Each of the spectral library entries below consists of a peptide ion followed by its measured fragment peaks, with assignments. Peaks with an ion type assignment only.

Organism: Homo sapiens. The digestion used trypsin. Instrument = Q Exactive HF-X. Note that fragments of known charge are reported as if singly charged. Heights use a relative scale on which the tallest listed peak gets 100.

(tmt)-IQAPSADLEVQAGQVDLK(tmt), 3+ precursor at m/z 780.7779
101.07 12 immonium Q
102.05 8 immonium E
230.17 54 tag ion
257.12 9 internal QAG
343.25 11 b1
371.16 23 internal PSAD
376.28 49 y1
471.31 19 b2
489.36 45 y2
514.36 6 a3
542.35 53 b3
604.39 40 y3
703.46 22 y4
726.44 11 b5
797.47 9 b6
888.54 33 y6
912.50 100 b7
959.57 18 y7
1025.58 21 b8
1070.60 6 y8-17
1126.64 5 a9
1154.63 44 b9
1253.70 9 b10
Probability: 0.99